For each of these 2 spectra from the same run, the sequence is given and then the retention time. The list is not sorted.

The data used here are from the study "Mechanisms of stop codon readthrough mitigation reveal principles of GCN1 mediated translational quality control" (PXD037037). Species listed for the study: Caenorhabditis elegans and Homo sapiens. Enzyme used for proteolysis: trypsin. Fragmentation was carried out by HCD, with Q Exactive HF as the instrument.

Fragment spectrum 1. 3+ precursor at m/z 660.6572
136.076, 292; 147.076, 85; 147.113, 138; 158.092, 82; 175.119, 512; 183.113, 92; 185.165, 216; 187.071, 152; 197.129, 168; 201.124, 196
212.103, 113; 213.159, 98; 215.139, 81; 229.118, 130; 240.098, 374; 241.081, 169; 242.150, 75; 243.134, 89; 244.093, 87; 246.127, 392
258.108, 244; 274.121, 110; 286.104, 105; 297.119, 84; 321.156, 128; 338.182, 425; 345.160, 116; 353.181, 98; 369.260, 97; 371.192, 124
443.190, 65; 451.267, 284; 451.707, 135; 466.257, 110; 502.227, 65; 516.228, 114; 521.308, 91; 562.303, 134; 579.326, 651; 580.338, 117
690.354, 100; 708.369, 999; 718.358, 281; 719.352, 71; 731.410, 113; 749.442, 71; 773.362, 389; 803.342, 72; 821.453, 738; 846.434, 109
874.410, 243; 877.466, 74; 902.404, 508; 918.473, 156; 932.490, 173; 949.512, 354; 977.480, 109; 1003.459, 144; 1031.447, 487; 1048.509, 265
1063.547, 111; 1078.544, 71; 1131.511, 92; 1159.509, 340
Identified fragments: 175.119 (y1 +R); 338.182 (y2 +Y); 451.267 (y3 +I); 579.326 (y4 +Q); 708.369 (y5 +E); 821.453 (y6 +L); 949.512 (y7 +Q); 213.159 (b2 +VL); 369.260 (b3 +R); 773.362 (b6 +EC[Carbamidomethyl]N[Deamidated]); 902.404 (b7 +E); 451.707 (b7^2+); 1031.447 (b8 +E); 516.228 (b8^2+); 1159.509 (b9 +Q); 158.092 (y1-17); 321.156 (y2-17); 562.303 (y4-17); 690.354 (y5-18); 932.490 (y7-17); 466.257 (y7-18^2+); 443.190 (b7-17^2+); 185.165 (a2); 874.410 (a7); 1003.459 (a8); 1131.511 (a9); 215.139 (internal LE-28); 240.098 (internal EQ-18); 242.150 (internal QL); 243.134 (internal LE); 258.108 (internal EQ); 353.181 (internal EQL-18); 371.192 (internal EQL); 136.076 (imm Y)
Match: VLREC[Carbamidomethyl]N[Deamidated]EEQLEQIYR (prob. 0.98)
tR = 88.2 min

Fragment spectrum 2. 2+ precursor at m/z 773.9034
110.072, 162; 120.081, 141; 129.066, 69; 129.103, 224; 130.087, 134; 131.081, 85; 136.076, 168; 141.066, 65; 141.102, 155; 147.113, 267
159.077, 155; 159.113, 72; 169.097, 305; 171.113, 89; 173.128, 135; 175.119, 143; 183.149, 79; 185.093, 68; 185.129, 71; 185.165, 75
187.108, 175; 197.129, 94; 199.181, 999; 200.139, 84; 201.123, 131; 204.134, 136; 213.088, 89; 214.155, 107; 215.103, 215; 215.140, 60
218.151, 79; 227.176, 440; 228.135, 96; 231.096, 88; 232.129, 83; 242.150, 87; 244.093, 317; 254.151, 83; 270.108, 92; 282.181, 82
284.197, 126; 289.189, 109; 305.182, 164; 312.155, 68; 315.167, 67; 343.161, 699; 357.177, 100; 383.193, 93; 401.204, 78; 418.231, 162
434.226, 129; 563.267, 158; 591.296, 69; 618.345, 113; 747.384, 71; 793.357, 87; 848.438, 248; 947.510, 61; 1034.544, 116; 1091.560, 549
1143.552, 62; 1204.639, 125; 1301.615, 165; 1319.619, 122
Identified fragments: 147.113 (y1 +K); 218.151 (y2 +A); 289.189 (y3 +A); 418.231 (y4 +E); 618.345 (y6 +SI); 747.384 (y7 +E); 848.438 (y8 +T); 947.510 (y9 +V); 1034.544 (y10 +S); 1091.560 (y11 +G); 1204.639 (y12 +I); 215.103 (b2 +VN[Deamidated]); 343.161 (b3 +Q); 129.103 (y1-18); 130.087 (y1-17); 200.139 (y2-18); 201.123 (y2-17); 401.204 (y4-17); 187.108 (a2); 315.167 (a3); 357.177 (internal N[Deamidated]QI)
Match: VN[Deamidated]QIGSVTESIEAAK (prob. 0.98)
tR = 98.8 min